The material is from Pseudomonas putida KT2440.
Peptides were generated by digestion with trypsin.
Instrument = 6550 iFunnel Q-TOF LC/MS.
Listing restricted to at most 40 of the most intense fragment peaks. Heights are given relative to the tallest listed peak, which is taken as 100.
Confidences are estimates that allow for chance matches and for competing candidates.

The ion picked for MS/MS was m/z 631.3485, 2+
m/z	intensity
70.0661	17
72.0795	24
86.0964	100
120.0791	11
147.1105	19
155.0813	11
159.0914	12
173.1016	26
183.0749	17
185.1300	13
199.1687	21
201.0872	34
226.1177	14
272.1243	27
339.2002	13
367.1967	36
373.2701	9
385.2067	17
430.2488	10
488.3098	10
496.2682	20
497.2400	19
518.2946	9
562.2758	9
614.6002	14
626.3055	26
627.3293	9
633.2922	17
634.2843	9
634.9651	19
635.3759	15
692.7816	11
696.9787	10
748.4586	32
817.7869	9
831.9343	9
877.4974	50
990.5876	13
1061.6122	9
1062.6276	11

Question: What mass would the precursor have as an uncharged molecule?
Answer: Computed: 1260.682 Da. Method: (m/z − 1.00728) × 2.

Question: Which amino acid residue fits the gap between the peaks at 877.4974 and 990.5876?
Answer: Observed 113.0902, residue mass 113.0841, matched to leucine or isoleucine (L/I).

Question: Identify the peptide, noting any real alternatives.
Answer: EAALEIFDLIK
Conf.: 99%

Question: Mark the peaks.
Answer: 147.1105 is y1, 488.3098 is y4, 635.3759 is y5, 748.4586 is y6, 877.4974 is y7, 990.5876 is y8, 1061.6122 is y9, 201.0872 is b2, 272.1243 is b3, 385.2067 is b4, 627.3293 is b6, 430.2488 is y7-H2O++, 183.0749 is b2-H2O, 367.1967 is b4-H2O, 185.1300 is internal AL, 86.0964 is imm. L/I, 120.0791 is imm. F

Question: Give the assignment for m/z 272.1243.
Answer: The ion at m/z 272.1243 is b3, corresponding to the first 3 residues (EAA), charge 1+.